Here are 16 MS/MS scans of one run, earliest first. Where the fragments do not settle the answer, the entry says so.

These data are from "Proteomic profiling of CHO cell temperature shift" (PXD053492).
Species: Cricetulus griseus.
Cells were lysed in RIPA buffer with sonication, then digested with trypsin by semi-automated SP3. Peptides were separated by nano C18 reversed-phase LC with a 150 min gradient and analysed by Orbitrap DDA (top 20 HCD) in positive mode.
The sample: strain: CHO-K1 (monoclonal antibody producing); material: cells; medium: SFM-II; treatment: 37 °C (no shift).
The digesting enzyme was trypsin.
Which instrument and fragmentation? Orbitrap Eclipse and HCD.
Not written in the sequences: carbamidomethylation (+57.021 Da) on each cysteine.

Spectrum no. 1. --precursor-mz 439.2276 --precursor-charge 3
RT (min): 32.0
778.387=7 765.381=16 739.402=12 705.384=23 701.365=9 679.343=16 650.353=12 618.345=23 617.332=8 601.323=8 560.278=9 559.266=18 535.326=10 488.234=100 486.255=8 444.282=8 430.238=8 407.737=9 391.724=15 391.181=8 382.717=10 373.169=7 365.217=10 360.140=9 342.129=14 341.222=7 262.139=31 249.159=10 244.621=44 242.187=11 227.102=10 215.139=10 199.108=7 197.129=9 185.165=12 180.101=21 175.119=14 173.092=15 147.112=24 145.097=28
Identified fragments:
- y_1+ +K, 147.112
- y_2+ +D, 262.139
- y_3+ +E, 391.181
- y_4+ +P, 488.234
- y_4++, 244.621
- y_5+ +A, 559.266
- b_2+ +LK, 242.187
- y_3-H2O+, 373.169
- b_7-H2O+, 739.402
- int(TA-CO), 145.097
- int(TA), 173.092
- int(PE-CO), 199.108
- int(PE), 227.102
- int(PED), 342.129
- int(KELN(deam)), 486.255
Putative peptide: LKELN(deam)GTAPEDK [0.90]
Calculated mass: 1314.6667 Da | Measured neutral mass: 1314.661 Da

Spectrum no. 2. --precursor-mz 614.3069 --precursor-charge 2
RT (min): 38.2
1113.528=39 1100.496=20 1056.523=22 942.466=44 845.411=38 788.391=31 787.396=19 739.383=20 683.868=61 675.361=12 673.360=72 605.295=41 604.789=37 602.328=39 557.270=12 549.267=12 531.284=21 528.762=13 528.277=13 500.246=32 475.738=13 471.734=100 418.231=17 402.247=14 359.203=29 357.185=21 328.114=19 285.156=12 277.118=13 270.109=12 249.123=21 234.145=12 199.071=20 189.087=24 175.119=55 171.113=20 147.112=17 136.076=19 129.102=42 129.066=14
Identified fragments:
- y_1+ +R, 175.119
- y_3+ +VQ, 402.247
- y_4+ +E, 531.284
- y_5+ +A, 602.328
- y_6+ +A, 673.360
- y_7+ +D, 788.391
- y_8+ +G, 845.411
- y_9+ +P, 942.466
- y_9++, 471.734
- y_10++ +G, 500.246
- y_11+ +G, 1056.523
- y_11++, 528.762
- y_12+ +G, 1113.528
- y_12++, 557.270
- b_2+ +IG, 171.113
- b_4+ +GG, 285.156
- prec-NH3++, 605.295
- int(PGD), 270.109
Putative peptide: IGGGPGDAAEVQR as its M+1 isotope [0.99]
Calculated mass: 1225.6051 Da | Measured neutral mass: 1226.599 Da (M+1 peak)

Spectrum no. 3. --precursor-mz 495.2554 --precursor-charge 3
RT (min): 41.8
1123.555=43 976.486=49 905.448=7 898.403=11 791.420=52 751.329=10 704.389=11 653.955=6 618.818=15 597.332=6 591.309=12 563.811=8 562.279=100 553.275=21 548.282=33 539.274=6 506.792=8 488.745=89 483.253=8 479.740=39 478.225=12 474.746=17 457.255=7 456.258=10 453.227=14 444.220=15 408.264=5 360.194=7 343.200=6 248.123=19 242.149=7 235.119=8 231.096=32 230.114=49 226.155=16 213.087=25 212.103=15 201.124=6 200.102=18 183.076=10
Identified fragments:
- y_2+ +QT, 248.123
- b_2+ +PK, 226.155
- b_9+, 905.448
- b_9++, 453.227
- b_10+ +A, 976.486
- b_10++, 488.745
- b_11+ +F, 1123.555
- b_11++, 562.279
- b_12++ +I, 618.818
- y_2-H2O+, 230.114
- y_2-NH3+, 231.096
- y_3-H2O+, 343.200
- b_9-H2O++, 444.220
- b_10-H2O++, 479.740
- b_11-H2O++, 553.275
- int(PH), 235.119
- int(IQ), 242.149
Putative peptide: PKPHSEAGTAFIQT [0.85]; something else [0.15]
Calculated mass: 1482.7467 Da | Measured neutral mass: 1482.744 Da | Termini: one end was not made by the enzyme

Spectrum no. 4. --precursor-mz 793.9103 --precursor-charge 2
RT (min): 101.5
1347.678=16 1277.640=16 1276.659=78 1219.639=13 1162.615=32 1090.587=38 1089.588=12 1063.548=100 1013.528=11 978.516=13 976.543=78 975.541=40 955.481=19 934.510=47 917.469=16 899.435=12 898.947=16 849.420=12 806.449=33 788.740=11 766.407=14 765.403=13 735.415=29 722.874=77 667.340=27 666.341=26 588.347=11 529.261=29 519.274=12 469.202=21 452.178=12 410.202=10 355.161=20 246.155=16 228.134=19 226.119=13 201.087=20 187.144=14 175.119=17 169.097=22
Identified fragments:
- y_1+ +R, 175.119
- y_2+ +A, 246.155
- y_4+ +LC, 519.274
- y_5+ +F, 666.341
- y_6+ +V, 765.403
- y_8+ +PL, 975.541
- y_9+ +N(deam), 1090.587
- y_11+ +GE, 1276.659
- y_12+ +A, 1347.678
- y_13++ +P, 722.874
- int(PAG), 226.119
- int(PAGE), 355.161
Putative peptide: AAPAGEN(deam)PLVFLCAR [0.45]; AAPAGENPLVFLCAR as its M+1 isotope [0.45]
Either deamidation, or the instrument picked a heavier isotope.
Measured neutral mass: 1585.806 Da

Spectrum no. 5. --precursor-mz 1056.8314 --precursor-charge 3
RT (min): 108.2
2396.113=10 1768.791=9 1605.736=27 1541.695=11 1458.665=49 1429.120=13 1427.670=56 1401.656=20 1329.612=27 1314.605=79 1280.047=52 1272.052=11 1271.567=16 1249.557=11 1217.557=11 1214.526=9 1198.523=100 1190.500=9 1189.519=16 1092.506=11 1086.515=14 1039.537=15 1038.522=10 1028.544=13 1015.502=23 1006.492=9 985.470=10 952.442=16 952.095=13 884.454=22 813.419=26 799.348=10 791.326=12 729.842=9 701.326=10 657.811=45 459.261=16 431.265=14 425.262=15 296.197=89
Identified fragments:
- y_3+ +HIR, 425.262
- y_7+, 813.419
- y_8+ +A, 884.454
- y_9+ +M, 1015.502
- y_11+ +SD, 1217.557
- y_12+ +P, 1314.605
- y_12++, 657.811
- y_13+ +S, 1401.656
- y_13++, 701.326
- y_14+ +G, 1458.665
- y_14++, 729.842
- y_15+ +F, 1605.736
- y_16+ +Y, 1768.791
- y_20++, 1092.506
- y_22++ +PD, 1198.523
- y_23++ +Y, 1280.047
- y_24++ +V, 1329.612
- y_26++ +PV, 1427.670
- y_22-H2O++, 1189.519
- y_23-NH3++, 1271.567
- b_3-H2O+, 296.197
- int(PVVY), 459.261
Putative peptide: LTVPVVYPDGTEQYFGSPSDMASTAEHIR as its M+1 isotope [0.99]
Calculated mass: 3166.4917 Da | Measured neutral mass: 3167.472 Da (M+1 peak)

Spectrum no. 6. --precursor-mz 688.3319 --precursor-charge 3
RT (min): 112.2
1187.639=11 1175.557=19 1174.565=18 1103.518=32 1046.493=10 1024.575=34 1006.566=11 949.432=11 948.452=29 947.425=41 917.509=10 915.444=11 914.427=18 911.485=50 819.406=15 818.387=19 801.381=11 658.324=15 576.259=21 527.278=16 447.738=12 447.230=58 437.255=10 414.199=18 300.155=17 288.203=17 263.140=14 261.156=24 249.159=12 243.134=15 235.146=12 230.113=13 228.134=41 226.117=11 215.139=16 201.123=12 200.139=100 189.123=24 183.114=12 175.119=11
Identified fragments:
- y_2+ +NK, 261.156
- y_5+ +EGE, 576.259
- y_7+ +EL, 818.387
- y_8+ +E, 947.425
- y_9+ +V, 1046.493
- y_10+ +G, 1103.518
- y_11+ +A, 1174.565
- b_2+ +NI, 228.134
- b_4+ +AD, 414.199
- b_5+ +L, 527.278
- b_6+ +M, 658.324
- a_2+, 200.139
- int(EL-CO), 215.139
- int(TQ), 230.113
- int(EL), 243.134
- int(IAD), 300.155
Putative peptide: NIADLMTQAGVEELEGENK as its M+2 isotope [0.99]
Calculated mass: 2059.9732 Da | Measured neutral mass: 2061.974 Da (M+2 peak)

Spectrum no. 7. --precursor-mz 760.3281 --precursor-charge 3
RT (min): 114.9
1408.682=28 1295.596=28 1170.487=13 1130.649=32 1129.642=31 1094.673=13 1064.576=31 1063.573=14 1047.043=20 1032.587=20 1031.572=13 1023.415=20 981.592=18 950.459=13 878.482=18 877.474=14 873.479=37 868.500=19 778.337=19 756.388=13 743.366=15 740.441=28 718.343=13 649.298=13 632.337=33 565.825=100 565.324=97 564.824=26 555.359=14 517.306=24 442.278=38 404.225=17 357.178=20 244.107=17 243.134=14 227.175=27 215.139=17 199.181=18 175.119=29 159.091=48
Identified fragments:
- y_1+ +R, 175.119
- y_5+, 649.298
- y_6+ +E, 778.337
- y_8+ +NM, 1023.415
- y_9+ +F, 1170.487
- b_6+, 718.343
Putative peptide: KMEDLTMQMFNMEDDMLR as its M+1 isotope [0.90]
Calculated mass: 2276.9608 Da | Measured neutral mass: 2277.962 Da (M+1 peak)

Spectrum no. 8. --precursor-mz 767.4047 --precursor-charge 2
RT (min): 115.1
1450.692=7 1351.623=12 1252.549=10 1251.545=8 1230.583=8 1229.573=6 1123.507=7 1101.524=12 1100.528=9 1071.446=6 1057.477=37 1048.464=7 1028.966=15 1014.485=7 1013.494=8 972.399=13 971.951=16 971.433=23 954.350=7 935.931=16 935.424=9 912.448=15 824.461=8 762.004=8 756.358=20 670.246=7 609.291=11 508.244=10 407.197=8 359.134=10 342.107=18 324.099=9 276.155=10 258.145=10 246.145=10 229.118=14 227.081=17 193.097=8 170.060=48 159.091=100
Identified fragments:
- y_2+ +NL, 246.145
- b_8+, 824.461
- y_2-NH3+, 229.118
Putative peptide: VVGQLAQQMIGYNL [0.60]; something else [0.40]
Measured neutral mass: 1532.795 Da

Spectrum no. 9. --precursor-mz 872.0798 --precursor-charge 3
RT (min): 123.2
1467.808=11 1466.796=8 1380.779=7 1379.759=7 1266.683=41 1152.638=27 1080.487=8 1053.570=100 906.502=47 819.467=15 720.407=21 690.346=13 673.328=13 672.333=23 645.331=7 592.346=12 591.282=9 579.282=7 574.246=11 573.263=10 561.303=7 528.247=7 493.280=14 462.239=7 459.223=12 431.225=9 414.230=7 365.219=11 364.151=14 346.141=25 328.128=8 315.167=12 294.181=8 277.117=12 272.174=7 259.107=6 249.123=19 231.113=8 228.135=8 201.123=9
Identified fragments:
- y_5+, 579.282
- y_10+, 1080.487
Putative peptide: FGGVDIPNSPFTVMATDGEVTAMEK as its M+1 isotope [0.50]; something else [0.50]
Measured neutral mass: 2613.218 Da (M+1 peak)

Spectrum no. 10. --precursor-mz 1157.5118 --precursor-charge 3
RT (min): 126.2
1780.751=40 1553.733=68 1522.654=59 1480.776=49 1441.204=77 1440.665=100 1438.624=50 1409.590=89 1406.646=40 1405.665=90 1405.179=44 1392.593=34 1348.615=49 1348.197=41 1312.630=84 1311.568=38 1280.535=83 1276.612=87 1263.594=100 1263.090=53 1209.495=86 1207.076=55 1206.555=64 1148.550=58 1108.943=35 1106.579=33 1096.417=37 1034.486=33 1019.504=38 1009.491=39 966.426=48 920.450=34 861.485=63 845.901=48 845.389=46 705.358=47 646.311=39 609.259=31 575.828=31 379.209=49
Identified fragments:
- y_3+ +GFR, 379.209
- y_5+ +DD, 609.259
- y_8+ +EDI, 966.426
- y_10+ +NE, 1209.495
- y_11+ +A, 1280.535
- y_12+ +E, 1409.590
- y_13+ +I, 1522.654
- y_15+ +EE, 1780.751
- b_6+, 705.358
- b_9+ +VDD, 1034.486
- b_11+ +EI, 1276.612
- b_12+ +E, 1405.665
- b_15++ +ANV, 845.389
Putative peptide: KADYQVVDDEIEANVEEIEANEEDIDDGFR as its M+1 isotope [0.60]; KADYQVVDDEIEAN(deam)VEEIEANEEDIDDGFR [0.30]
Either deamidation, or the instrument picked a heavier isotope.
Measured neutral mass: 3469.514 Da (M+1 peak)

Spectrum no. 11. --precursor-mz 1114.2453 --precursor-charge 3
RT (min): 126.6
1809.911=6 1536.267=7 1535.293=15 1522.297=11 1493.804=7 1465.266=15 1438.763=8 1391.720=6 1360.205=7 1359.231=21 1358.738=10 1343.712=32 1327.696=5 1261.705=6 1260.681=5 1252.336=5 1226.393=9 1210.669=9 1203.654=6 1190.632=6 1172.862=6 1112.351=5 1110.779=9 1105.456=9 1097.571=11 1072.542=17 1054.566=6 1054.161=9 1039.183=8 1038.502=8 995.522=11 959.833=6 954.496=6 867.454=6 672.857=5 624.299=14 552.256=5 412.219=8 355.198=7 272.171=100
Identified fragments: none made
Putative peptide: unassigned
Measured neutral mass: 3339.714 Da

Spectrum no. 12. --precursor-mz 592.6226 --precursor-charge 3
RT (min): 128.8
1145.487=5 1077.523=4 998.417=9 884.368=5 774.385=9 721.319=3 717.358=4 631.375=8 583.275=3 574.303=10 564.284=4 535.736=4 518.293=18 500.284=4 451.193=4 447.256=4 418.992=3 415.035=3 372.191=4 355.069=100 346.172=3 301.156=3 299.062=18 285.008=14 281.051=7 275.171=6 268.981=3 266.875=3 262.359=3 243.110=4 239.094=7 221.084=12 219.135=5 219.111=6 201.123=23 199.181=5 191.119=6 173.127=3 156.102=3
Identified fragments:
- y_3+ +GAK, 275.171
- y_5+ +TA, 447.256
- y_6+ +A, 518.293
- y_7+ +L, 631.375
- y_13++, 717.358
- y_14++ +N, 774.385
- b_6+, 721.319
- b_7+ +Y, 884.368
- b_8+ +N, 998.417
- b_9+ +F, 1145.487
- y_6-H2O+, 500.284
- a_2+, 201.123
Putative peptide: DINQEVYNFLATAGAK plus a sodium ion in place of a proton (+21.982 Da), site not determined [0.90]
Measured neutral mass: 1774.846 Da

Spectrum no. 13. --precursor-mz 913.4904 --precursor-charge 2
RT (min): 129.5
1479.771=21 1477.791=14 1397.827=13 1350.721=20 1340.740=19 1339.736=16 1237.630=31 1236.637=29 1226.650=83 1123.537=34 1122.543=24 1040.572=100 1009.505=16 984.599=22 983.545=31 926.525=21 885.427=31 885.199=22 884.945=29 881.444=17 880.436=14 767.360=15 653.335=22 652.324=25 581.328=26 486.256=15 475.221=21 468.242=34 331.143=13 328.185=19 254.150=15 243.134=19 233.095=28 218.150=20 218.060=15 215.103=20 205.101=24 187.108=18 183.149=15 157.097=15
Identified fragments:
- y_2+ +AK, 218.150
- y_9+, 926.525
- y_10+ +G, 983.545
- y_11+ +G, 1040.572
- y_12+ +W, 1226.650
- y_13+ +L, 1339.736
- b_2+ +DV, 215.103
- b_3+ +L, 328.185
- b_5+ +GT, 486.256
- y_15-H2O+, 1479.771
- b_5-H2O+, 468.242
- b_6-H2O+, 581.328
- b_9-H2O+, 881.444
- a_2+, 187.108
- int(LE), 243.134
- y_13+ 13C, 1340.740
Putative peptide: DVLGTLWGGPANLEAIAK as its M+1 isotope [0.90]
Calculated mass: 1823.9781 Da | Measured neutral mass: 1824.966 Da (M+1 peak)

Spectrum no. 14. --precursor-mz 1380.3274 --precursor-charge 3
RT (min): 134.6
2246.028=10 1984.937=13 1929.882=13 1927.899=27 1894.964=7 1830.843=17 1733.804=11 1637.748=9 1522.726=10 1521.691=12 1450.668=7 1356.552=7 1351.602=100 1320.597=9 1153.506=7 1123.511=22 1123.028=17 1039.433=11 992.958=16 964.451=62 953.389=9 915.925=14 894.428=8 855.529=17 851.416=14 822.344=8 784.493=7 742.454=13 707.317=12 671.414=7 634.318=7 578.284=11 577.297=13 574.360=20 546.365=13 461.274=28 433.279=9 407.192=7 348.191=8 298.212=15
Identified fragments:
- y_6+, 578.284
- y_7+ +E, 707.317
- y_8+ +D, 822.344
- y_9+ +M, 953.389
- y_11+ +SL, 1153.506
- y_13+ +PT, 1351.602
- y_14+ +V, 1450.668
- y_15+ +A, 1521.691
- y_17+ +PD, 1733.804
- y_18+ +P, 1830.843
- y_18++, 915.925
- y_19+ +P, 1927.899
- y_19++, 964.451
- y_20+ +G, 1984.937
- y_20++, 992.958
- y_22++ +PY, 1123.028
- b_3+ +ALL, 298.212
- b_4+ +Y, 461.274
- b_5+ +L, 574.360
- b_6+ +P, 671.414
- b_7+ +I, 784.493
- b_8+ +A, 855.529
- a_4+, 433.279
- a_5+, 546.365
- int(PPPD), 407.192
- int(PPPDAV), 577.297
Putative peptide: ALLYLPIAPEVEDPEENPYGPPPDAVPTSLMDEGASSEK as its M+1 isotope [0.90]; ALLYLPIAPEVEDPEEN(deam)PYGPPPDAVPTSLMDEGASSEK [0.05]
Either deamidation, or the instrument picked a heavier isotope.
Calculated mass: 4136.9664 Da | Measured neutral mass: 4137.960 Da (M+1 peak)

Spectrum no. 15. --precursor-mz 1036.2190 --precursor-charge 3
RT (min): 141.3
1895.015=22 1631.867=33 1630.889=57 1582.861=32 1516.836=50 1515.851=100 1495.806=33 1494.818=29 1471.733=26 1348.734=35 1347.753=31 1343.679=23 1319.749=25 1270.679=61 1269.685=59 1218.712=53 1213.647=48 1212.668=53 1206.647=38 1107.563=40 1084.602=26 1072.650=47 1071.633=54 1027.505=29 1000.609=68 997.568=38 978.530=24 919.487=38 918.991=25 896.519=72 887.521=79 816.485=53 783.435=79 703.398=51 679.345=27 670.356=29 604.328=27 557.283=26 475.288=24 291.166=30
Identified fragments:
- y_3+ +SGK, 291.166
- y_5+ +AL, 475.288
- y_6+ +E, 604.328
- y_7+ +V, 703.398
- y_8+ +I, 816.485
- y_9+ +A, 887.521
- y_10+ +L, 1000.609
- y_11+ +A, 1071.633
- y_12+ +F, 1218.712
- y_13+ +E, 1347.753
- y_14+ +F, 1494.818
- y_18++, 918.991
- b_6+, 670.356
- b_7+ +I, 783.435
- b_8+ +L, 896.519
- b_9+ +T, 997.568
- b_10+ +S, 1084.602
- b_11+ +Q, 1212.668
- b_12+ +G, 1269.685
- b_13-H2O+, 1348.734
- y_18++ 13C, 919.487
- b_12+ 13C, 1270.679
Putative peptide: VERDGLILTSQGPGTSFEFALAIVEALSGK as its M+1 isotope [0.98]
Calculated mass: 3104.6394 Da | Measured neutral mass: 3105.635 Da (M+1 peak)

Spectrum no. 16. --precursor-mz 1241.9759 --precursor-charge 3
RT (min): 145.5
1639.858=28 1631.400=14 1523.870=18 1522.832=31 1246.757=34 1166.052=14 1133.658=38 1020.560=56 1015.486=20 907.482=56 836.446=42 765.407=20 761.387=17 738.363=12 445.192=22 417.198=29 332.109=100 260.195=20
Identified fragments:
- y_2+ +IK, 260.195
- y_6+, 765.407
- y_7+ +A, 836.446
- y_8+ +A, 907.482
- y_9+ +L, 1020.560
- y_10+ +I, 1133.658
- y_11+ +L, 1246.757
- y_13+ +FE, 1522.832
- y_28++, 1639.858
- b_3+ +TDD, 332.109
- b_4+ +I, 445.192
- b_20-NH3++, 1166.052
- a_4+, 417.198
Putative peptide: TDDIPVWDQEFLKVDQGTLFELILAANYLDIK as its M+1 isotope [0.90]
Calculated mass: 3721.9131 Da | Measured neutral mass: 3722.906 Da (M+1 peak)